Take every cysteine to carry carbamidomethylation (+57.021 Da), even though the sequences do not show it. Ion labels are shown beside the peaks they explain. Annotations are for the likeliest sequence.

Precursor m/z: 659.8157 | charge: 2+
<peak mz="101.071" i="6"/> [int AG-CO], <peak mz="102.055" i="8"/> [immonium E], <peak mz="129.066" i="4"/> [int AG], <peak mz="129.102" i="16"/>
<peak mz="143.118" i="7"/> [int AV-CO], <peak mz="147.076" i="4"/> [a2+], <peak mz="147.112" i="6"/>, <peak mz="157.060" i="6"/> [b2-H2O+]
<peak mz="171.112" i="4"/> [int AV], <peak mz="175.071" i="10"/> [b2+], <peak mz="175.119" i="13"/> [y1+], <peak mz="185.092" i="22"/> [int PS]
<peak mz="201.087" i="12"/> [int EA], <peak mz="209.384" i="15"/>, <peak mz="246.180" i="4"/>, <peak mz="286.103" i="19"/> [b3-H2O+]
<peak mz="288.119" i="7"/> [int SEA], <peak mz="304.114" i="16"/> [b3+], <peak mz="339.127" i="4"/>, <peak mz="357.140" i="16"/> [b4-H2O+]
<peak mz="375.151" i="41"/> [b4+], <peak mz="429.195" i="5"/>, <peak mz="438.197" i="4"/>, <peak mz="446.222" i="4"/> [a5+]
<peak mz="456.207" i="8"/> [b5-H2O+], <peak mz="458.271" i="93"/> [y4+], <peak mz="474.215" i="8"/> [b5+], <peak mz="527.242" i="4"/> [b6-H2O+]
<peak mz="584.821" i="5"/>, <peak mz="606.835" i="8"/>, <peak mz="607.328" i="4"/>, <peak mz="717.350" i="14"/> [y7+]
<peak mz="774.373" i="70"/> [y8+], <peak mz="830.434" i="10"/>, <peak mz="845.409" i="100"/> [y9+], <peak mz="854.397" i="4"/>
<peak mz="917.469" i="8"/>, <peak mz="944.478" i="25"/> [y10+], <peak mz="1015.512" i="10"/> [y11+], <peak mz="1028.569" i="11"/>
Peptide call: SSEAVAGGSDPSVR 0.99
Formula: C52H87N17O23 | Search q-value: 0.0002 | Measured neutral mass: 1317.617 Da | Stretches of unproven order: G8-D10, P11-V13

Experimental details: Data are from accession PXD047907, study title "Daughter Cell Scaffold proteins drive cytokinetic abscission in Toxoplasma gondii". Sample from Toxoplasma gondii GT1. Sample conditions: material: tachyzoites. Digestion: trypsin. Acquired on Q Exactive.